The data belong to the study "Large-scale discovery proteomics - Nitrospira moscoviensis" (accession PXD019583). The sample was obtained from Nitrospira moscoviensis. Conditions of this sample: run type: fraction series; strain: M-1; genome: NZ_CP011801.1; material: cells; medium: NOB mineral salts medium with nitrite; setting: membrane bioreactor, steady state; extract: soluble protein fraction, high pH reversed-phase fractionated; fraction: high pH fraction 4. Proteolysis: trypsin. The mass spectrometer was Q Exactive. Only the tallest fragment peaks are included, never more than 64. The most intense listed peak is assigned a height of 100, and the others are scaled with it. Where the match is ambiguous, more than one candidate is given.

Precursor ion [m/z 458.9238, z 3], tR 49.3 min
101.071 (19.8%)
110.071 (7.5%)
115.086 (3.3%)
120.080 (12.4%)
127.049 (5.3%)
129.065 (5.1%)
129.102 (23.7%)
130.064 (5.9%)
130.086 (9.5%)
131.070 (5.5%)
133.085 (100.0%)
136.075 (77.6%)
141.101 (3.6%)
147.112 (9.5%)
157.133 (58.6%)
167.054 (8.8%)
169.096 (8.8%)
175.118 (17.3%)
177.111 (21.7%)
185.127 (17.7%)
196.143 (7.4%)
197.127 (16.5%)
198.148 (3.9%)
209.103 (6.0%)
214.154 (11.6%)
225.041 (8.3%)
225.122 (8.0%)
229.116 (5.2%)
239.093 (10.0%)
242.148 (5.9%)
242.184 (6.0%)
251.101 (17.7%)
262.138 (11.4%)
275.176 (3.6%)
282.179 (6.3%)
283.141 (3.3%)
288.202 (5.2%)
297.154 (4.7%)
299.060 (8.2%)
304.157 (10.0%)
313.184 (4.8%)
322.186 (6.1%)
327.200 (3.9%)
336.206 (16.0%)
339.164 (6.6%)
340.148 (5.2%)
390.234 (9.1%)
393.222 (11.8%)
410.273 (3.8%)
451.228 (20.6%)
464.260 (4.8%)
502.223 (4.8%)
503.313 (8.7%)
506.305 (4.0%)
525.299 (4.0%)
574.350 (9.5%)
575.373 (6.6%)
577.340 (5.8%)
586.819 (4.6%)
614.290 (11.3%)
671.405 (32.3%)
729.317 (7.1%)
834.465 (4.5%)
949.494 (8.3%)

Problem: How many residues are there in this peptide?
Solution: It contains 12 residues.

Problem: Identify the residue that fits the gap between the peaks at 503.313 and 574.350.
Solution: The two peaks differ by 71.037; this matches alanine (A), residue mass 71.037.

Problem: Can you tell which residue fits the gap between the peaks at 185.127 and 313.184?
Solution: For a gap of 128.057, the match is glutamine (Q), with residue mass 128.059.

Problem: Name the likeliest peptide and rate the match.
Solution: ALQIDYPALKDK (prob. 99%)

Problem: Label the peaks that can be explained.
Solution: 101.071: imm. Q | 129.102: y1-H2O | 130.086: y1-NH3 | 136.075: imm. Y | 147.112: y1 | 157.133: a2 | 185.127: b2 | 262.138: y2 | 282.179: internal PAL | 313.184: b3 | 327.200: y6-H2O 2+ | 336.206: y6 2+ | 390.234: y3 | 410.273: internal PALK | 503.313: y4 | 525.299: internal PALKD | 574.350: y5 | 586.819: y10-H2O 2+ | 671.405: y6 | 834.465: y7 | 949.494: y8
Likely also present: LAHALAADYFER, charge 3, m/z 459.57; its peaks: 175.118: y1 | 304.157: y2 | 322.186: b3 | 393.222: b4 | 451.228: y3 | 506.305: b5 | 577.340: b6 | 614.290: y4 | 729.317: y5